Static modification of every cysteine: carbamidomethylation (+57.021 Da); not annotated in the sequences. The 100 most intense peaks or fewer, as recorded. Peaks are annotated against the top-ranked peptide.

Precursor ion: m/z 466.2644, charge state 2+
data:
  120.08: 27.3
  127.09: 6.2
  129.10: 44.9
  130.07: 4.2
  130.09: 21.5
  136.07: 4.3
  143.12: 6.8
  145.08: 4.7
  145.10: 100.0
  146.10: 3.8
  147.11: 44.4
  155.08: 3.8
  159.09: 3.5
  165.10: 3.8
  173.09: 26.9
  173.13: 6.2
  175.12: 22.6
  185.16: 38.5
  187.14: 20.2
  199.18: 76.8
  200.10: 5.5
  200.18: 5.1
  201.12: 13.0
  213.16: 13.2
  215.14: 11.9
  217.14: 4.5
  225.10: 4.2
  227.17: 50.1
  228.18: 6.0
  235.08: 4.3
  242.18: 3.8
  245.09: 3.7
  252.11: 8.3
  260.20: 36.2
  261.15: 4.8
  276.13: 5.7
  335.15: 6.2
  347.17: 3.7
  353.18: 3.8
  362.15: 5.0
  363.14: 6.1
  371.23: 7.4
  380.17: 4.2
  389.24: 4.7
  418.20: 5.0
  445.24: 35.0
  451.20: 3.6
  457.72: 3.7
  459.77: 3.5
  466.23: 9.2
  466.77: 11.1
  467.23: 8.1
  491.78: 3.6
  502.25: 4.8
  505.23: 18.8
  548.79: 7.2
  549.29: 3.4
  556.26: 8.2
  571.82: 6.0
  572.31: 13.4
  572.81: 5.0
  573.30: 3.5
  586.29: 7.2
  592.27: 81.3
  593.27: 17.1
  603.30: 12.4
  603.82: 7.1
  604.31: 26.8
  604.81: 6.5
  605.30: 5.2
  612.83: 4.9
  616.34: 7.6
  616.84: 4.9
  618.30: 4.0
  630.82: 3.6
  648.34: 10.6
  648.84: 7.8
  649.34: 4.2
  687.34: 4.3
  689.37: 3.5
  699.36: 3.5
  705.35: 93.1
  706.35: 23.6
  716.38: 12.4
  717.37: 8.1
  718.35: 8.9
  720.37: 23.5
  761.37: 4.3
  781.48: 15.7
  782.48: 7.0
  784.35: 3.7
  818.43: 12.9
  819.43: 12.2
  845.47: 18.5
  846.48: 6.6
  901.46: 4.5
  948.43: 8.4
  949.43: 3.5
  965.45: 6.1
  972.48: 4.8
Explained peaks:
175.12,y1
199.18,a2
200.18,a2 13C
227.17,b2
228.18,b2 13C
347.17,y3
353.18,y7++
418.20,y4
505.23,y5
592.27,y6
593.27,y6 13C
687.34,y7-H2O
705.35,y7
706.35,y7 13C
818.43,y8
819.43,y8 13C
Match: LLISSAGDR (confidence 0.99)
Modified residues: none
Theoretical neutral mass: 930.5134 Da
Intensity explained: 32%
Bond coverage: 7 of 8
Organism: Caenorhabditis elegans

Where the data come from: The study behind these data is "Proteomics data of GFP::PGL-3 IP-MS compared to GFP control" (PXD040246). Derived from Caenorhabditis elegans. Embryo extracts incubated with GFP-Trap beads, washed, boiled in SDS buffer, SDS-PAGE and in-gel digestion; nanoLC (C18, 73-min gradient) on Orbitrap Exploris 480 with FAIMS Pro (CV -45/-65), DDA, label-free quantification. Sample details: material: embryos; treatment: heat stress (26 °C); extract: GFP-Trap immunoprecipitation. The enzyme used for digestion was trypsin. Peptides were fragmented with HCD and the spectra were recorded on Orbitrap Exploris 480.